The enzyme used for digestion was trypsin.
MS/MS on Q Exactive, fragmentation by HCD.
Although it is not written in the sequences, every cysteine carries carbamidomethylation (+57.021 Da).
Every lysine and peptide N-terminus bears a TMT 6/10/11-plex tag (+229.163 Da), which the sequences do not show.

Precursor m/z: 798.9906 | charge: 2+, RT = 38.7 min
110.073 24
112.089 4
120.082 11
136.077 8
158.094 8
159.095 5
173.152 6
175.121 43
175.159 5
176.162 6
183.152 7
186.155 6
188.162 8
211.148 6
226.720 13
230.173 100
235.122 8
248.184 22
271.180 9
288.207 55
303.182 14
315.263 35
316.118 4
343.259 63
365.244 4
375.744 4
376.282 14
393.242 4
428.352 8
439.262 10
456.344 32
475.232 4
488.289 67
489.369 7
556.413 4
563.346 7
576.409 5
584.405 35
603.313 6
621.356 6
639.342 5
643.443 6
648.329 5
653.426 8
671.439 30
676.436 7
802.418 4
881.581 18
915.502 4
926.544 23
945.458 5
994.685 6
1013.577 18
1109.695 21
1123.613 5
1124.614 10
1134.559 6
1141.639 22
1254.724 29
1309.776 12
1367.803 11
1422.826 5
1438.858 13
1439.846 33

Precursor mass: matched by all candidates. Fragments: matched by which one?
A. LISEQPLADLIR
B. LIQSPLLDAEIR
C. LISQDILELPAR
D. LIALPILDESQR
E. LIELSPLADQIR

B = LIQSPLLDAEIR.

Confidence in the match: near certain, 99%
Identified fragments: 112.09 immonium R-NH3, 158.09 y1-NH3, 175.12 y1, 183.15 internal PL-CO, 211.15 internal PL, 230.17 tag ion, 271.18 y2-NH3, 288.21 y2, 315.26 a1, 316.12 internal DAE, 343.26 b1, 428.35 a2, 439.26 internal PLLD, 456.34 b2, 488.29 y4, 556.41 a3, 584.41 b3, 603.31 y5, 639.34 internal PLLDAE, 643.44 a4, 653.43 b4-H2O, 671.44 b4, 881.58 b6, 926.54 y8, 1013.58 y9, 1109.70 b8, 1124.61 y10-NH3, 1141.64 y10, 1254.72 y11, 1309.78 b10